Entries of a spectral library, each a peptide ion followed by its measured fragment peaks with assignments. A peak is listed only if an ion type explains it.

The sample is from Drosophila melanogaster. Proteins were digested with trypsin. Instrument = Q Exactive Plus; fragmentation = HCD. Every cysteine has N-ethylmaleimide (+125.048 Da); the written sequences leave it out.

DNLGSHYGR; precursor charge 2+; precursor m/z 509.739
86.0971: 0.31 "Imm-L/I"
88.0399: 0.17 "a1"
110.0717: 0.11 "Imm-H"
175.1192: 0.15 "y1"
202.0823: 0.08 "a2"
212.0669: 0.08 "b2-H2O"
213.0507: 0.09 "b2-NH3"
230.0774: 1.00 "b2"
232.1407: 0.13 "y2"
310.1521: 0.10 "y5^2"
338.6616: 0.16 "y6^2"
395.2042: 0.51 "y3"
452.2261: 0.14 "y8^2"
500.7344: 0.13 "prec-H2O^2"
501.2263: 0.30 "prec-NH3^2"
532.2629: 0.18 "y4"
619.2957: 0.20 "y5"
676.3167: 0.92 "y6"
789.4026: 0.16 "y7"
ID confidence: 0.99

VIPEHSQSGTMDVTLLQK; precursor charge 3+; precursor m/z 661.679
147.1131: 0.08 "y1"
183.1129: 0.06 "int(VT-H2O)"
185.1650: 0.98 "a2"
201.1235: 0.11 "int(VT)"
213.1599: 0.26 "b2"
242.1496: 0.06 "int(LQ)"
258.1448: 0.08 "y2-NH3"
275.1714: 0.13 "y2"
364.1613: 0.09 "int(PEH)"
388.2556: 0.15 "y3"
501.3398: 0.10 "y4"
579.2510: 0.06 "int(PEHSQ)"
602.3874: 0.21 "y5"
666.2870: 0.06 "int(PEHSQS)"
701.4558: 0.14 "y6"
763.8853: 0.08 "y14-H2O^2"
772.8906: 0.25 "y14^2"
816.4828: 0.25 "y7"
876.9325: 0.23 "y16-H2O^2"
885.9384: 1.00 "y16^2"
947.5247: 0.09 "y8"
1105.5909: 0.07 "y10"
1192.6256: 0.06 "y11"
1407.7141: 0.10 "y13"
ID confidence: 0.99

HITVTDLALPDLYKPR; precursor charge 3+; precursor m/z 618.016
136.0758: 0.09 "Imm-Y"
175.1192: 0.10 "y1"
187.1442: 0.09 "int(IT-CO)"
201.1235: 0.13 "int(TV)"
213.0869: 0.12 "int(PD)"
215.1393: 0.07 "int(IT)"
223.1555: 0.15 "a2"
229.1189: 0.11 "int(DL)"
251.1504: 0.15 "b2"
272.1714: 0.09 "y2"
326.1707: 0.06 "int(LPD)"
390.7161: 0.06 "b7^2"
400.2668: 0.08 "y3"
426.2346: 0.06 "b8^2"
444.7508: 0.57 "y7^2"
501.2921: 0.07 "y8^2"
563.3301: 0.17 "y4"
667.3419: 0.33 "b6"
676.4133: 0.17 "y5"
780.4270: 0.20 "b7"
791.4401: 0.15 "y6"
833.4500: 0.07 "b8-H2O"
851.4626: 0.45 "b8"
888.4937: 1.00 "y7"
964.5483: 0.10 "b9"
1001.5793: 0.10 "y8"
1072.6198: 0.08 "y9"
ID confidence: 0.99

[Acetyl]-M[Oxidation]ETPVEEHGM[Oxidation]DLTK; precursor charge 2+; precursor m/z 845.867
129.1024: 0.28 "y1-H2O"
190.0534: 0.79 "b1"
203.1027: 0.27 "int(ET-CO)"
231.0981: 0.12 "int(ET)"
248.1609: 0.15 "y2"
255.0973: 0.15 "b2-CH4SO"
319.0964: 0.33 "b2"
361.2464: 0.13 "y3"
402.1334: 0.17 "b3-H2O"
420.1439: 0.44 "b3"
455.2153: 0.15 "int(PVEE)"
604.3035: 0.19 "y11-CH4SO^2"
636.3002: 0.98 "y11^2"
686.8210: 0.50 "y12^2"
813.8738: 0.83 "prec-CH4SO^2"
817.3897: 0.15 "y7"
836.8647: 0.25 "prec-H2O^2"
946.4335: 0.16 "y8"
1075.4668: 0.15 "y9"
1207.6008: 0.32 "y11-CH4SO"
1271.5962: 1.00 "y11"
1443.5902: 0.15 "b12"
ID confidence: 0.99

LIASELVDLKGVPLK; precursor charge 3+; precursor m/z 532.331
129.1024: 0.09 "y1-H2O"
130.0865: 0.06 "y1-NH3"
141.0659: 0.04 "int(AS-H2O)"
147.1130: 0.16 "y1"
159.0767: 0.05 "int(AS)"
199.1807: 1.00 "a2"
217.0823: 0.04 "int(SE)"
227.1756: 0.29 "b2"
260.1974: 0.04 "y2"
270.1088: 0.15 "int(ASE-H2O)"
288.1189: 0.19 "int(ASE)"
330.1664: 0.08 "int(SEL)"
357.2499: 0.36 "y3"
401.2033: 0.13 "int(IASE)"
484.8112: 0.04 "y9^2"
513.3403: 0.15 "y5"
541.3529: 0.09 "y10^2"
596.8716: 0.04 "y11-H2O^2"
605.8754: 0.09 "y11^2"
641.4363: 0.08 "y6"
649.3911: 0.20 "y12^2"
675.9071: 0.04 "y13-H2O^2"
684.9091: 0.65 "y13^2"
741.4518: 0.07 "y14^2"
754.5182: 0.11 "y7"
869.5453: 0.26 "y8"
968.6147: 0.24 "y9"
1081.6995: 0.09 "y10"
ID confidence: 0.99